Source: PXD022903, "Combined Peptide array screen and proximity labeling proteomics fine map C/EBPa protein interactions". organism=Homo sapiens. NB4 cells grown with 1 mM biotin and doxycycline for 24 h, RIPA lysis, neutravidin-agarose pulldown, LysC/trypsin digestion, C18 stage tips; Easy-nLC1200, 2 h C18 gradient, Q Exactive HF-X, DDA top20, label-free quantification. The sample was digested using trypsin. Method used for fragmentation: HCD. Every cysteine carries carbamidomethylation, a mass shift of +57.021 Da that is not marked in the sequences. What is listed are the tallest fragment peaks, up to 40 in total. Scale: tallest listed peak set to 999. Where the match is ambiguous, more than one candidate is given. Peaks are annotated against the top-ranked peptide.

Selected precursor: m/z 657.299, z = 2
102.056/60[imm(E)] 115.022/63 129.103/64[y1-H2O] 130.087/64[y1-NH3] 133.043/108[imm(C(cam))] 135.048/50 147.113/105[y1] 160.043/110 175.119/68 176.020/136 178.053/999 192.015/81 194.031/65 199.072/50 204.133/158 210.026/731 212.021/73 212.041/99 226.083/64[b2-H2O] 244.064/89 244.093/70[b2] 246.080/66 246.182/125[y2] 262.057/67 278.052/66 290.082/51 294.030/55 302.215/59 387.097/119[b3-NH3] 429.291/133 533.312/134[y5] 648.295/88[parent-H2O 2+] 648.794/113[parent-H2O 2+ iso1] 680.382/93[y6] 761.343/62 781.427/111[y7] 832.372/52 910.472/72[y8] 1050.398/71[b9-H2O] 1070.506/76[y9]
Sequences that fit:
1. QDCETFGMVVK [very high, 99%]
Molecular formula: C55H88N14O19S2
Backbone bonds with an ion: 7 of 10
Protein: Periphilin-1 (PPHLN1, Q8NEY8)
Protein positions: 307-317
Residues the ladder does not order: Q1-D2, G7-V9